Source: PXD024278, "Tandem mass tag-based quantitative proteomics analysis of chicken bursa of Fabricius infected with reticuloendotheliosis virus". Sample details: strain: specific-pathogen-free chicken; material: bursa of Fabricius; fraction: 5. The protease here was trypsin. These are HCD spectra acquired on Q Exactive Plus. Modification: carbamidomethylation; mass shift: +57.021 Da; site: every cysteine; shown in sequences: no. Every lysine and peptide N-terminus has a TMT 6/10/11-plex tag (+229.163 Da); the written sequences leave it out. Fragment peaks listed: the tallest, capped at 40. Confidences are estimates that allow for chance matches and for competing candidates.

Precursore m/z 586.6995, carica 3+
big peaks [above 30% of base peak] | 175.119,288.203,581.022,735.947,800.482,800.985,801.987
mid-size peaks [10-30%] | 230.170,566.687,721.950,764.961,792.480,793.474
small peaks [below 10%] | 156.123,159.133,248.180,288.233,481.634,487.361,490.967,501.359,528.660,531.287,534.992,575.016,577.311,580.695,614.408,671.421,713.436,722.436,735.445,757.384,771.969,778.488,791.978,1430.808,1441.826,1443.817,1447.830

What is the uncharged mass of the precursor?
The expression (m/z − 1.00728) × 3 evaluates to 1757.077 Da.

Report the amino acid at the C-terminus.
Arginine, R.

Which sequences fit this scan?
GKKPENELR (0.99)

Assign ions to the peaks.
288.203 [y(2)], 735.947 [b(7)²⁺], 175.119 [y(1)], 581.022 [prec-NH3³⁺], 230.170 [cleaved tag], 671.421 [b(6)²⁺], 501.359 [b(3)²⁺], 531.287 [y(4)], 757.384 [y(6)], 614.408 [b(5)²⁺], 580.695 [prec-H2O³⁺]

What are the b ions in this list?
b3, b5, b6 and b7.

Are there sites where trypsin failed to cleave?
1 altogether: after K2.